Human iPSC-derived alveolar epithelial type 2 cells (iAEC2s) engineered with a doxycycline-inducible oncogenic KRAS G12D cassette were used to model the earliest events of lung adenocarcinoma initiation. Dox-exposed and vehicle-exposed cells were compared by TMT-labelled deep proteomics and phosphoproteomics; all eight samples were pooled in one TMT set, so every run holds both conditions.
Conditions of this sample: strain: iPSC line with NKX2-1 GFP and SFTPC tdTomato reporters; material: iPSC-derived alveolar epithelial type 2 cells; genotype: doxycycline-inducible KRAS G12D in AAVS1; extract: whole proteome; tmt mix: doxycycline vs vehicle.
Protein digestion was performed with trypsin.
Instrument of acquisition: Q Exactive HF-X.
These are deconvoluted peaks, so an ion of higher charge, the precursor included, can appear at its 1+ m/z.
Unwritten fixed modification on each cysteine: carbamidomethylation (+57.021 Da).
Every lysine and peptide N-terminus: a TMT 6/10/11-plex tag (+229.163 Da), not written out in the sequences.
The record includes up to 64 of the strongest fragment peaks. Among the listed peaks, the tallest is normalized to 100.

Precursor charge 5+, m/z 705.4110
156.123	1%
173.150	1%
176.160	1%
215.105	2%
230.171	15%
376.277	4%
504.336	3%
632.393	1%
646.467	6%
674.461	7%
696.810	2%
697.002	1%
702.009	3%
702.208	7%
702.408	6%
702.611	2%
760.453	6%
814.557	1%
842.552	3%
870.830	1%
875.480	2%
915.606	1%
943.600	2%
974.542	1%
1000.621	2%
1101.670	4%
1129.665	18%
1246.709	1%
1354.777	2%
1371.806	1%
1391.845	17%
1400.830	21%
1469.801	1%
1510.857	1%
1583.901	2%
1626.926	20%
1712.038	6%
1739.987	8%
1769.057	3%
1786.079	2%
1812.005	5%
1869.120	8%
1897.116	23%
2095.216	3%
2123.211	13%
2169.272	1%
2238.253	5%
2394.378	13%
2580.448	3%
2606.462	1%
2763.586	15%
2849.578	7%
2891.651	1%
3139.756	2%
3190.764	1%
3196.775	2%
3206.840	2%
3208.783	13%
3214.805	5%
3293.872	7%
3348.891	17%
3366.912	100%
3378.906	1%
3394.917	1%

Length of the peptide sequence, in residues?
22 residues.

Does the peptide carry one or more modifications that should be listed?
None to report.

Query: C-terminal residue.
Lysine, K.

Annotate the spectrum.
- 230.171: cleaved tag
- 376.277: y1
- 504.336: y2
- 632.393: y3
- 646.467: a2
- 674.461: b2
- 702.009: prec-17(5+)
- 702.208: prec-17(5+) 13C
- 702.408: prec-17(5+) 13C2
- 702.611: prec-17(5+) 13C3
- 760.453: y4
- 814.557: a4
- 842.552: b4
- 875.480: y5
- 915.606: a5
- 943.600: b5
- 1000.621: b6
- 1101.670: a7
- 1129.665: b7
- 1354.777: b9
- 1400.830: y8
- 1626.926: y10
- 1712.038: b10
- 1769.057: b11
- 1812.005: y12
- 1869.120: a12
- 1897.116: b12
- 2095.216: a14
- 2123.211: b14
- 2169.272: y13
- 2394.378: y15
- 2580.448: y17
- 2763.586: b18
- 2849.578: y20
- 2891.651: b19
- 3206.840: y21

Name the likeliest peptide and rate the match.
SKPATGEPQKGQPEPAKDQQQK
Probability correct: 0.99

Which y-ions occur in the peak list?
y1, y2, y3, y4, y5, y8, y10, y12, y13, y15, y17, y20 and y21.

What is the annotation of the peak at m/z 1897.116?
m/z 1897.116 is identified as b12, representing the first 12 residues (SKPATGEPQKGQ), charge 1+.

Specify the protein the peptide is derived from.
RNA-binding protein 28 (RBM28, Q9NW13), residues 601 to 622.

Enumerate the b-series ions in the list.
b2, b4, b5, b6, b7, b9, b10, b11, b12, b14, b18 and b19.